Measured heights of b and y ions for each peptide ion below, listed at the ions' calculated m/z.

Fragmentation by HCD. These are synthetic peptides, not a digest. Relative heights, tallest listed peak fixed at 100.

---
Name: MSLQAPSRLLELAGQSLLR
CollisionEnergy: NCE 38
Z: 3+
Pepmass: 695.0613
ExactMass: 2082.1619
masses: [776.962, 812.481, 876.510, 673.399, 744.436, 175.119, 976.568, 219.080, 857.520, 933.052, 986.563, 488.319, 1099.647, 1226.656, 1212.731, 288.203, 616.378, 332.164, 436.226, 460.222, 728.436, 1097.614, 871.445]
heights: [100, 95, 58, 49, 39, 30, 29, 23, 22, 22, 21, 15, 11, 11, 10, 8, 8, 5, 4, 4, 4, 4, 3]
ion: ["y14^2+", "y15^2+", "y16^2+", "y6", "y7", "y1", "y18^2+", "b2", "y8", "y17^2+", "y9", "y4", "y10", "b11", "y11", "y2", "y5", "b3", "b8^2+", "b4", "y13^2+", "b10", "b8"]

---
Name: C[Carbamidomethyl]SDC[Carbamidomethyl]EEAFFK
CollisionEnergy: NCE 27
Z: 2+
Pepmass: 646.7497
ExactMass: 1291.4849
masses: [1045.430, 294.181, 1132.462, 930.403, 248.070, 441.250, 641.329, 770.372, 512.287, 147.113, 363.097, 852.250, 999.318, 465.705, 523.128, 781.213, 652.170, 566.734, 1146.387, 523.218]
heights: [100, 48, 43, 41, 38, 34, 31, 31, 30, 25, 25, 9, 8, 7, 6, 6, 5, 3, 3, 2]
ion: ["y8", "y2", "y9", "y7", "b2", "y3", "y5", "y6", "y4", "y1", "b3", "b7", "b8", "y7^2+", "b4", "b6", "b5", "y9^2+", "b9", "y8^2+"]

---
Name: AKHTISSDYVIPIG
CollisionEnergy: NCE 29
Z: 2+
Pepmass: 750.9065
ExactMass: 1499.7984
masses: [286.176, 1215.637, 1102.553, 551.780, 1003.484, 502.246, 189.123, 399.260, 608.322, 656.848, 840.421, 551.330, 713.390, 438.246, 638.362]
heights: [100, 55, 25, 10, 9, 7, 6, 5, 5, 4, 4, 3, 3, 2, 2]
ion: ["y3", "b11", "b10", "b10^2+", "b9", "b9^2+", "y2", "y4", "b11^2+", "b12^2+", "b8", "b5", "b13^2+", "b4", "b6"]

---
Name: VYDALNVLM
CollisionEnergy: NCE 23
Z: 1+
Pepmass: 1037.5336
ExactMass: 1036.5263
masses: [775.398, 888.483, 676.330, 562.287, 449.203, 476.254, 589.338, 263.139, 378.166, 660.375]
heights: [100, 40, 27, 13, 6, 6, 4, 2, 2, 2]
ion: ["b7", "b8", "b6", "b5", "b4", "y4", "y5", "b2", "b3", "y6"]

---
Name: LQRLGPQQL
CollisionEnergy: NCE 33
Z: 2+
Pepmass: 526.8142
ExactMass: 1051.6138
masses: [793.468, 242.150, 568.357, 398.251, 397.238, 811.478, 511.335, 461.267, 260.160, 921.526, 132.102, 939.537, 333.208, 485.272, 665.409, 542.293, 655.377, 284.682, 470.272]
heights: [100, 66, 62, 45, 37, 32, 25, 20, 19, 14, 12, 12, 11, 11, 9, 5, 3, 2, 1]
ion: ["b7", "b2", "b5", "b3", "b7^2+", "y7", "b4", "b8^2+", "y2", "b8", "y1", "y8", "b6^2+", "y4", "b6", "y5", "y6", "b5^2+", "y8^2+"]

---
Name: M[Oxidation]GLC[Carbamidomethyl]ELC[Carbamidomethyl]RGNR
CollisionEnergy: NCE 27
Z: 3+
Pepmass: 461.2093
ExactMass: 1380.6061
masses: [532.740, 617.793, 388.203, 589.282, 452.725, 205.064, 318.148, 331.661, 175.119, 251.646, 346.183]
heights: [100, 55, 27, 27, 26, 7, 7, 6, 4, 3, 2]
ion: ["y8^2+", "y10^2+", "y6^2+", "y9^2+", "y7^2+", "b2", "b3", "y5^2+", "y1", "y4^2+", "y3"]

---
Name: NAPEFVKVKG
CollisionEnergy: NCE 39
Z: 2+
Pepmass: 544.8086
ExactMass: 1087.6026
masses: [452.269, 903.530, 677.434, 186.087, 204.134, 806.477, 431.298, 530.366, 303.203, 487.787, 283.140, 339.221, 403.742]
heights: [100, 32, 28, 20, 19, 18, 16, 10, 6, 6, 4, 2, 1]
ion: ["y8^2+", "y8", "y6", "b2", "y2", "y7", "y4", "y5", "y3", "y9^2+", "b3", "y6^2+", "y7^2+"]

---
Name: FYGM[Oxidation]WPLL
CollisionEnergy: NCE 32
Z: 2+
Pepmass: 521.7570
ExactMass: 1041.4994
masses: [701.275, 132.102, 515.196, 342.239, 245.186, 368.160, 311.139, 798.328, 911.412]
heights: [100, 95, 57, 56, 44, 40, 16, 16, 14]
ion: ["b5", "y1", "b4", "y3", "y2", "b3", "b2", "b6", "b7"]

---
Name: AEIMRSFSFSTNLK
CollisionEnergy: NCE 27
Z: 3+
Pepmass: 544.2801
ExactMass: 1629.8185
masses: [715.877, 659.335, 201.087, 562.320, 593.814, 780.398, 515.764, 709.388, 796.420, 147.113, 314.171, 475.287, 472.248, 835.413, 922.445, 260.197, 355.198, 688.345, 374.240, 445.212]
heights: [100, 32, 25, 15, 13, 13, 11, 8, 8, 4, 4, 4, 3, 3, 3, 2, 2, 2, 1, 1]
ion: ["y12^2+", "y11^2+", "b2", "y5", "y10^2+", "y13^2+", "y9^2+", "y6", "y7", "y1", "b3", "y4", "y8^2+", "b7", "b8", "y2", "y6^2+", "b6", "y3", "b4"]

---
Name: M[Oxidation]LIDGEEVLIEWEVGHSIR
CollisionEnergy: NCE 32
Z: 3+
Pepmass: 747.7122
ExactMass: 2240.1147
masses: [1112.548, 569.315, 261.127, 374.211, 983.506, 1225.632, 668.384, 797.426, 934.463, 175.119, 1338.716, 991.005, 1016.497, 375.235, 512.294, 876.949, 903.413, 613.320, 804.344, 556.778, 669.862, 719.396, 783.917, 848.439, 1047.547, 489.238, 492.257]
heights: [100, 86, 76, 69, 67, 58, 53, 52, 44, 42, 38, 31, 26, 25, 24, 24, 19, 16, 15, 14, 12, 7, 6, 6, 6, 5, 5]
ion: ["y9", "y5", "b2", "b3", "y8", "y10", "y6", "y7", "y16^2+", "y1", "y11", "y17^2+", "b9", "y3", "y4", "y15^2+", "b8", "y10^2+", "b7", "y9^2+", "y11^2+", "y12^2+", "y13^2+", "y14^2+", "y18^2+", "b4", "y8^2+"]

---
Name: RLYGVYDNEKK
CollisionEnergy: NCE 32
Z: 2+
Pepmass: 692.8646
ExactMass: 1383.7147
masses: [1110.521, 867.436, 275.208, 589.346, 147.113, 981.479, 518.293, 1238.616, 752.409, 433.256, 270.192, 404.250, 490.277]
heights: [100, 85, 48, 44, 37, 37, 30, 30, 26, 11, 7, 7, 7]
ion: ["b9", "b7", "y2", "b5", "y1", "b8", "y4", "b10", "b6", "b3", "b2", "y3", "b4"]